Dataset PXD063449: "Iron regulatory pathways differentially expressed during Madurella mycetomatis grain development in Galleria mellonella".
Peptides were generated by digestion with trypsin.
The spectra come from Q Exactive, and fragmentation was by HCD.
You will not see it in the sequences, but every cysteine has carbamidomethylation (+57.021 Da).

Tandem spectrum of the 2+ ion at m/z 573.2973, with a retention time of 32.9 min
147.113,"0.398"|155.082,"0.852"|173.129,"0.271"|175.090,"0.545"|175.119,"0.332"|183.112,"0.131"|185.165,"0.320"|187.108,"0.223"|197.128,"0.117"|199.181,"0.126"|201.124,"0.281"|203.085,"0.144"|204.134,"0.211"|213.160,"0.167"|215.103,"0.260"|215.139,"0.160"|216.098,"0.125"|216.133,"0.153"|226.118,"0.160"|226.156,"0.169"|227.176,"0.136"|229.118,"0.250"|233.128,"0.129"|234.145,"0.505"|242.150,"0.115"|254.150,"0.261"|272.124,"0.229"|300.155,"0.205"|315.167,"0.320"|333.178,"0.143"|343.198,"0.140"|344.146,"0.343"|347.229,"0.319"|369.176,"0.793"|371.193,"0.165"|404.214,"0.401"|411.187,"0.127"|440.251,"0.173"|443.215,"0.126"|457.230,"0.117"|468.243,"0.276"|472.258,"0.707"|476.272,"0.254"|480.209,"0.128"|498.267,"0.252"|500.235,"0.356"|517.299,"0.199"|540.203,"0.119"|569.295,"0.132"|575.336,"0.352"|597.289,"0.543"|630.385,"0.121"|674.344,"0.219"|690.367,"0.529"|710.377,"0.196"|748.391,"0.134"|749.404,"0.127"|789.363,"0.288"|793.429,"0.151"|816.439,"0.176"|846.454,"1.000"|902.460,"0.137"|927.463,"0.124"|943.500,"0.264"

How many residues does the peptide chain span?
Residues: 11.

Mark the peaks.
147.11 is y1+ | 175.09 is a2+ | 203.09 is b2+ | 216.13 is y2-H2O+ | 226.12 is internal APG | 234.15 is y2+ | 254.15 is internal PGV | 272.12 is internal GVD | 344.15 is internal DVE | 347.23 is y3+ | 369.18 is internal PGVD | 371.19 is internal GVDV | 443.22 is internal VDVE | 457.23 is internal DVEI | 468.24 is internal PGVDV | 472.26 is y9++ | 476.27 is y4+ | 575.34 is y5+ | 597.29 is internal PGVDVE | 690.37 is y6+ | 846.45 is y8+

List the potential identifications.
{"MAPGVDVEISK": 0.99}

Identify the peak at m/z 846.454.
That peak, m/z 846.454, is y8+: the last 8 residues (GVDVEISK), charge 1+.

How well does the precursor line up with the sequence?
Theoretical m/z = 573.2972, thus error = +0.2 ppm.

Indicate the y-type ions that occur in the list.
y1, y2, y3, y4, y5, y6, y8 and y9.

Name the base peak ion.
The peak at m/z 846.454 is assigned to y8+, which represents the last 8 residues (GVDVEISK), charge 1+.